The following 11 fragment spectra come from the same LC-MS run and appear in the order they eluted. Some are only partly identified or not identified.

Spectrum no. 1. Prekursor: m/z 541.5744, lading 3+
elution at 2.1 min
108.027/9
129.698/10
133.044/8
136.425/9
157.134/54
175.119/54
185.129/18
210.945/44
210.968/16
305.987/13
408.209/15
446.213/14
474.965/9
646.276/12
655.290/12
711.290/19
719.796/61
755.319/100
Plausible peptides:
1. LAEEC(+57.02)EDRH(+57.02)NHR (very low, 15%)
2. LAEEC(+57.02)EDRHNH(+57.02)R (very low, 15%)
3. none of these (moderate, 70%)
Same sequence; the site is what is uncertain.
Fragment matches, taking the likeliest candidate:
* 133.044 = immonium C(cam)
* 157.134 = a2
* 175.119 = y1
* 185.129 = b2
* 408.209 = y3-18
* 446.213 = y6^2
* 646.276 = y9-18^2
* 711.290 = y10-17^2
* 719.796 = y10^2
* 755.319 = y11^2

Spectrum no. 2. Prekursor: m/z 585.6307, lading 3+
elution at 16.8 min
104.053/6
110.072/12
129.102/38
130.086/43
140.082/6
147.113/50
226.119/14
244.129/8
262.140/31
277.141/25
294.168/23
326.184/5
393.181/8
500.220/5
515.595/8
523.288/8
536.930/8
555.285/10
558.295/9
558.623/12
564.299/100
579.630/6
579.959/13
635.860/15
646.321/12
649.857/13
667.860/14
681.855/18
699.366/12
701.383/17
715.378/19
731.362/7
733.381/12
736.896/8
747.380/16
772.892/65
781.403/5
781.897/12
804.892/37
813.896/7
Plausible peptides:
1. HRPQM(+15.99)STVRPGVMDK (high, 90%)
Error: -0.8 ppm
Share of listed intensity explained: 67%
Bond coverage: 5 of 14
Fragment matches:
* 104.053 = immonium M
* 110.072 = immonium H
* 129.102 = y1-18
* 130.086 = y1-17
* 147.113 = y1
* 226.119 = int PQ
* 244.129 = y2-18
* 262.140 = y2
* 277.141 = b2-17
* 294.168 = b2
* 393.181 = y3
* 500.220 = int PGVMD
* 555.285 = b9^2
* 564.299 = p-64^3
* 579.630 = p-18^3
* 579.959 = p-17^3
* 646.321 = y6
* 681.855 = b12^2
* 699.366 = y13-64^2
* 731.362 = y13^2
* 747.380 = b13^2
* 804.892 = b14^2

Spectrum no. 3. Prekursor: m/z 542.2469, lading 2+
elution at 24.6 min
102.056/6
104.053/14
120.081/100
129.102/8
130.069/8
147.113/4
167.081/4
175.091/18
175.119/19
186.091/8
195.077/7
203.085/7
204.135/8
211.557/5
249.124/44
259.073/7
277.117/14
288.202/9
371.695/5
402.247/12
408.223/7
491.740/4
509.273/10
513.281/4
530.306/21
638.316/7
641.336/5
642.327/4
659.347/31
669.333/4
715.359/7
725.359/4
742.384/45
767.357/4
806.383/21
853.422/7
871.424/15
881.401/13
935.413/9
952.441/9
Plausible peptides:
1. MANEETGFGK (high, 90%)
Error: +8.3 ppm
Share of listed intensity explained: 42%
Bond coverage: 8 of 9
Fragment matches:
* 102.056 = immonium E
* 104.053 = immonium M
* 120.081 = immonium F
* 129.102 = y1-18
* 147.113 = y1
* 175.091 = a2
* 203.085 = b2
* 204.135 = y2
* 408.223 = y4
* 509.273 = y5
* 638.316 = y6
* 767.357 = y7
* 881.401 = y8
* 935.413 = y9-17
* 952.441 = y9
Likely also present: FEM(+15.99)EQNLR, charge 2, m/z 541.75; its peaks: y1 175.119, b2 277.117, y2 288.202, y3 402.247, y4 530.306, y5 659.347, y6 806.383

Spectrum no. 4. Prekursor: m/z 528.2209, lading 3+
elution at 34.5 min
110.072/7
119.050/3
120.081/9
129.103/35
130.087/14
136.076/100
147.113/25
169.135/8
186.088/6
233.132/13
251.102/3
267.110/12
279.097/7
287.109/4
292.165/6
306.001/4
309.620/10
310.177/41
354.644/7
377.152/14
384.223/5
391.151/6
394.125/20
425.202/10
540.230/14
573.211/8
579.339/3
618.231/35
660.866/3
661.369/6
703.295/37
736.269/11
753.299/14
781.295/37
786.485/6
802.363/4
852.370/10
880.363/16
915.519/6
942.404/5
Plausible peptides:
1. (+57.02)-C(+57.02)ERDYVYDDYK (moderate, 65%)
2. C(+57.02)E(+57.02)RDYVYDDYK (very low, 5%)
3. none of these (very low, 30%)
Same sequence; the site is what is uncertain.
Fragment matches, taking the likeliest candidate:
* 129.103 = y1-18
* 130.087 = y1-17
* 136.076 = immonium Y
* 147.113 = y1
* 251.102 = int DY-28
* 279.097 = int DY
* 292.165 = y2-18
* 309.620 = b4^2
* 310.177 = y2
* 391.151 = b5^2
* 394.125 = int YDD
* 425.202 = y3
* 540.230 = y4
* 618.231 = b4
* 703.295 = y5
* 753.299 = a5
* 781.295 = b5
* 802.363 = y6
* 852.370 = a6
* 880.363 = b6

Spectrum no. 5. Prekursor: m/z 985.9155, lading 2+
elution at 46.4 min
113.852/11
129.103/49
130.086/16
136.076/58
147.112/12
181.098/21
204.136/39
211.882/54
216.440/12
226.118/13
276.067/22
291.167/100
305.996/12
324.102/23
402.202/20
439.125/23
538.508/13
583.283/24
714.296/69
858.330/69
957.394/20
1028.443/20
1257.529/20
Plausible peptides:
1. YC(+57.02)DKFTQAVC(+57.02)DYESK(+57.02) (low, 45%)
2. YC(+57.02)DKFTQAVC(+57.02)DYE(+57.02)SK (very low, 15%)
3. none of these (low, 40%)
Same sequence; the site is what is uncertain.
Fragment matches, taking the likeliest candidate:
* 136.076 = immonium Y
* 204.136 = y1
* 276.067 = int C(+57.02)D
* 291.167 = y2
* 324.102 = b2
* 402.202 = y3-18
* 439.125 = b3
* 583.283 = y4
* 714.296 = b5
* 858.330 = y6
* 957.394 = y7
* 1028.443 = y8
* 1257.529 = y10

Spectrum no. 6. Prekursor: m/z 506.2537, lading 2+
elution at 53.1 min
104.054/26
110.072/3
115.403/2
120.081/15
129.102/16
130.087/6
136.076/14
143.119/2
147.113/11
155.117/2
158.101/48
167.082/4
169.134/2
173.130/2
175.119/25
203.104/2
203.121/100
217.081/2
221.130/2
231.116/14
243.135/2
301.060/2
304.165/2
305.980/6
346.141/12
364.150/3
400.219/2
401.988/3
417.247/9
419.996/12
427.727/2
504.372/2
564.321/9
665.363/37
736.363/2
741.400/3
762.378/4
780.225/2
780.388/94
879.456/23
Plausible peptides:
1. MVDTFLER as its M+1 isotope (very high, 99%)
Share of listed intensity explained: 72%
Bond coverage: 7 of 7
Fragment matches:
* 104.054 = immonium M
* 120.081 = immonium F
* 175.119 = y1
* 203.121 = a2
* 217.081 = int DT
* 231.116 = b2
* 243.135 = int LE
* 304.165 = y2
* 346.141 = b3
* 364.150 = int DTF
* 400.219 = y3-17
* 417.247 = y3
* 564.321 = y4
* 665.363 = y5
* 762.378 = y6-18
* 780.388 = y6
* 879.456 = y7

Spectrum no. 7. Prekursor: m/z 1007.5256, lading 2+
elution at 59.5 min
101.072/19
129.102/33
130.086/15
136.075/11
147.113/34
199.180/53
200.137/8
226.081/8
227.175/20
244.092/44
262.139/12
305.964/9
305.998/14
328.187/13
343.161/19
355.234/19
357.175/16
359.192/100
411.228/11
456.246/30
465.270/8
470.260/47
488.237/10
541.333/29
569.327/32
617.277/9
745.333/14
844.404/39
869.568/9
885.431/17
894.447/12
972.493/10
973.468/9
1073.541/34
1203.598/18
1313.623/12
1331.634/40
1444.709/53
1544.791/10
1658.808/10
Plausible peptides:
1. LIQDVLEETKVQEEPDK as its M+1 isotope (very high, 99%)
Share of listed intensity explained: 86%
Bond coverage: 14 of 16
Fragment matches:
* 101.072 = immonium Q
* 129.102 = y1-18
* 130.086 = y1-17
* 147.113 = y1
* 199.180 = a2
* 227.175 = b2
* 244.092 = int QD
* 262.139 = y2
* 328.187 = int DVL
* 343.161 = int QDV
* 355.234 = b3
* 357.175 = int IQD
* 359.192 = y3
* 456.246 = int IQDV
* 470.260 = b4
* 488.237 = y4
* 541.333 = a5
* 569.327 = b5
* 617.277 = y5
* 745.333 = y6
* 844.404 = y7
* 885.431 = y15-17^2
* 972.493 = y8
* 1073.541 = y9
* 1313.623 = y11-18
* 1331.634 = y11
* 1444.709 = y12
* 1658.808 = y14

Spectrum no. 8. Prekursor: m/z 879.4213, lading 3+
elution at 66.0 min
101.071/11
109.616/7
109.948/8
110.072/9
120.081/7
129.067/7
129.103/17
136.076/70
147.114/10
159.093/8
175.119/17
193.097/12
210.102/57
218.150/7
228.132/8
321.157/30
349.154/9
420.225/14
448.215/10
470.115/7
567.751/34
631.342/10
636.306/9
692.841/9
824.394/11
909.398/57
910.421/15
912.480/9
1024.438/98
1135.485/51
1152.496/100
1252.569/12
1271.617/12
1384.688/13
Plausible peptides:
1. GAGYVLIHTPDM(+15.99)IVQN(+0.98)GSTC(+57.02)TVER as its M+1 isotope (moderate, 65%)
2. none of these (very low, 35%)
Fragment matches:
* 101.071 = a2
* 110.072 = immonium H
* 129.067 = b2
* 136.076 = immonium Y
* 175.119 = y1
* 228.132 = int VQ
* 321.157 = a4
* 349.154 = b4
* 420.225 = a5
* 448.215 = b5
* 567.751 = y10-18^2
* 636.306 = b12^2
* 692.841 = b13^2
* 909.398 = y8
* 912.480 = b9
* 1024.438 = y9
* 1135.485 = y10-17
* 1152.496 = y10
* 1271.617 = b12
* 1384.688 = b13

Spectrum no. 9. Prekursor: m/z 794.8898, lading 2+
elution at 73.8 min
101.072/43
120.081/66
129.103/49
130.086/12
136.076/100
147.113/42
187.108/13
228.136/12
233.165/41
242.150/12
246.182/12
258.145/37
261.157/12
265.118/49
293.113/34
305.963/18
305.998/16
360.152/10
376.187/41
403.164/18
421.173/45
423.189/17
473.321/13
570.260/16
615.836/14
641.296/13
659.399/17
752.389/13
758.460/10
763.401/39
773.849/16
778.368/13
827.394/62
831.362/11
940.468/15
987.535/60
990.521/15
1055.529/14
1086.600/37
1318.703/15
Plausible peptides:
1. YEQLNISVAFM(+15.99)EK as its M+1 isotope (very high, 99%)
Share of listed intensity explained: 65%
Bond coverage: 8 of 12
Fragment matches:
* 101.072 = immonium Q
* 120.081 = immonium F
* 129.103 = y1-18
* 130.086 = y1-17
* 136.076 = immonium Y
* 147.113 = y1
* 187.108 = int SV
* 228.136 = int LN
* 242.150 = int QL
* 258.145 = y2-18
* 265.118 = a2
* 293.113 = b2
* 403.164 = b3-18
* 421.173 = b3
* 423.189 = y3
* 570.260 = y4
* 641.296 = y5
* 763.401 = y7-64
* 827.394 = y7
* 940.468 = y8
* 990.521 = y9-64

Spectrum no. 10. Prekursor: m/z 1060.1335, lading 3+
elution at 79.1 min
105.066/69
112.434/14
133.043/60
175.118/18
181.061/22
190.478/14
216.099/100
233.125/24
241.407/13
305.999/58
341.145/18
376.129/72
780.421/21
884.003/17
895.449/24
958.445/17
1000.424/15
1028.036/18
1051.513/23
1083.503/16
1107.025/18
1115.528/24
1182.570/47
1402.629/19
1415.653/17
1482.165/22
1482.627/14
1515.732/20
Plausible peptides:
1. SQC(+57.02)PDQMTQWGSKDLGDQGYDYESILR as its M+1 isotope (high, 85%)
2. none of these (very low, 15%)
Share of listed intensity explained: 51%
Bond coverage: 9 of 26
Fragment matches:
* 133.043 = immonium C(cam)
* 175.118 = y1
* 216.099 = b2
* 341.145 = int PDQ
* 376.129 = b3
* 780.421 = y6
* 895.449 = y7
* 958.445 = y17^2
* 1051.513 = y18^2
* 1107.025 = y19-17^2
* 1115.528 = y9
* 1415.653 = y12

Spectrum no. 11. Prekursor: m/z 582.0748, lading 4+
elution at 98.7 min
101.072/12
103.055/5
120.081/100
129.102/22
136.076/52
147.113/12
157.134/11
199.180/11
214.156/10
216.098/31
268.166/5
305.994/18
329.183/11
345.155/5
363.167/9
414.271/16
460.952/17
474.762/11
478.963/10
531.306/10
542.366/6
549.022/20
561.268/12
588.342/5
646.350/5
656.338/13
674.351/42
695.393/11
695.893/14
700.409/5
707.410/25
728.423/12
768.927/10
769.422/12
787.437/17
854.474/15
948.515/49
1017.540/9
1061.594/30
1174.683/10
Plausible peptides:
1. DKYPGLIFSQILGYGEKGPLK as its M+2 isotope (very high, 99%)
Share of listed intensity explained: 75%
Bond coverage: 11 of 20
Fragment matches:
* 101.072 = immonium Q
* 120.081 = immonium F
* 129.102 = y1-18
* 136.076 = immonium Y
* 147.113 = y1
* 216.098 = int SQ
* 268.166 = int PGL
* 329.183 = int SQI
* 345.155 = int FSQ-18
* 363.167 = int FSQ
* 414.271 = y4
* 474.762 = y9^2
* 531.306 = y10^2
* 542.366 = y5
* 561.268 = b5
* 588.342 = y16^3
* 674.351 = b6
* 695.393 = y13^2
* 695.893 = y13^2 13C
* 728.423 = y7
* 768.927 = y14^2
* 769.422 = b7-18
* 787.437 = b7
* 948.515 = y9
* 1061.594 = y10
* 1174.683 = y11

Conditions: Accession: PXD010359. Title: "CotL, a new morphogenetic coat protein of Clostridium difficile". The biological material was derived from Clostridioides difficile 630. Experimental condition: strain: 630; material: spores; extract: total spore proteins, urea 8 M. Proteolysis was carried out with trypsin. Acquisition: HCD on Q Exactive HF.